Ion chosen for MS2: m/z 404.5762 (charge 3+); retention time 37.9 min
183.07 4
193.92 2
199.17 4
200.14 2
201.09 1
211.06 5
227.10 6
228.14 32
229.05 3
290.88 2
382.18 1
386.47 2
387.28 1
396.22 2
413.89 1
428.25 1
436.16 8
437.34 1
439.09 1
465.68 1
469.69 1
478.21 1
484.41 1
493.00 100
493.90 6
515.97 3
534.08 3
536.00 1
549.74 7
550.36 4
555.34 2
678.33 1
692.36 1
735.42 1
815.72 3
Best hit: LNPLRDVISGK, fairly high
Elemental formula: C53H94N16O16
Theoretical neutral mass: 1210.7034 Da
Precursor error: +2.8 ppm
Explained intensity: 67%
Bonds covered: 2 of 10
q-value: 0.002
Protein match: Amidophosphoribosyltransferase (purF, U1GEA0)
Position in protein: 358-368
Taxon: Cutibacterium granulosum
Precursor neutral mass: 1210.707 Da
Stretches of unproven order: P3-K11
Fragment annotation:
b2-NH3+: 211.06
b2+: 228.14
y9++: 493.00
y10++: 549.74

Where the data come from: In terms of species, the sample is from Cutibacterium granulosum DSM 20700. Cleaved with trypsin. Instrument and fragmentation method: Orbitrap Fusion Lumos, CID. MS2 resolution: low (0.5 m/z tolerance).